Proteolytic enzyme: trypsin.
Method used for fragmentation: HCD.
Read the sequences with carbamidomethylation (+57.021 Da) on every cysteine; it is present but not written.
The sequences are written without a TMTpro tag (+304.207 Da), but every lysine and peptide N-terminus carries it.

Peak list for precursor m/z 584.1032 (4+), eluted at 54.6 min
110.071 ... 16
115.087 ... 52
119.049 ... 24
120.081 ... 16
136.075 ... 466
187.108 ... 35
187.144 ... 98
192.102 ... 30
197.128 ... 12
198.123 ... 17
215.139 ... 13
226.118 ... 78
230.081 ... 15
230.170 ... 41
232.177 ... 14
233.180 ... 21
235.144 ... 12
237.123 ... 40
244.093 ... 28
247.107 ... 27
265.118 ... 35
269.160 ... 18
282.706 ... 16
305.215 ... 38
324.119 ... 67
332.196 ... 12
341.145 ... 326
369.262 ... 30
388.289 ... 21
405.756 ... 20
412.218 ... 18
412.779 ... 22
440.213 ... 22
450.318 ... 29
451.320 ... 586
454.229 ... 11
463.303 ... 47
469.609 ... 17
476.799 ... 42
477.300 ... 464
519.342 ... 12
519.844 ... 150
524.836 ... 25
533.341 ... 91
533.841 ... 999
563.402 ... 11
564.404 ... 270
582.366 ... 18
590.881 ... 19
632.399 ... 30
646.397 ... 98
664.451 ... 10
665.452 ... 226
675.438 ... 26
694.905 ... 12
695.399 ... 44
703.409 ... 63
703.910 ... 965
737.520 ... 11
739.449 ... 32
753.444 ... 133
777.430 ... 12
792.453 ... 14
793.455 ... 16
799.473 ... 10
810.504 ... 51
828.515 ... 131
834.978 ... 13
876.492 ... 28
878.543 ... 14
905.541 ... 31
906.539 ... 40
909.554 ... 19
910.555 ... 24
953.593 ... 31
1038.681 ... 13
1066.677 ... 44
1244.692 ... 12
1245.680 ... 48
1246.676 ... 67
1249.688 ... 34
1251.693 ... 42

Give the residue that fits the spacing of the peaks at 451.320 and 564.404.
That is a gap of 113.084, so it matches leucine or isoleucine (L/I) (residue mass 113.084).

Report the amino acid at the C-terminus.
Lysine, symbol K.

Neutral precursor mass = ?
It comes to 2332.384 Da, via (m/z − 1.00728) × 4.

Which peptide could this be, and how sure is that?
KSELPQDVYTIK
Posterior probability: 99%

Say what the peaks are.
136.075 (imm. Y); 187.144 (internal-TI-CO); 197.128 (internal-TI-H2O); 198.123 (internal-PQ-CO); 215.139 (internal-TI); 226.118 (internal-PQ); 237.123 (internal-YT-CO); 244.093 (internal-QD); 247.107 (internal-YT-H2O); 265.118 (internal-YT); 282.706 (y2++); 305.215 (tag ion); 341.145 (internal-PQD); 369.262 (b1++); 405.756 (y4-H2O++); 412.779 (b2++); 440.213 (internal-PQDV); 451.320 (y1); 454.229 (internal-LPQD); 477.300 (b3++); 524.836 (b4-H2O++); 533.841 (b4++); 564.404 (y2); 582.366 (b5++); 646.397 (b6++); 665.452 (y3); 694.905 (b7-H2O++); 695.399 (b7-NH3++); 703.910 (b7++); 737.520 (b1); 753.444 (b8++); 810.504 (y4-H2O); 828.515 (y4); 834.978 (b9++); 876.492 (b10-H2O++); 910.555 (y5-NH3); 953.593 (b3); 1038.681 (a4); 1066.677 (b4)

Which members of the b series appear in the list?
b1, b2, b3, b4, b5, b6, b7, b8 and b9.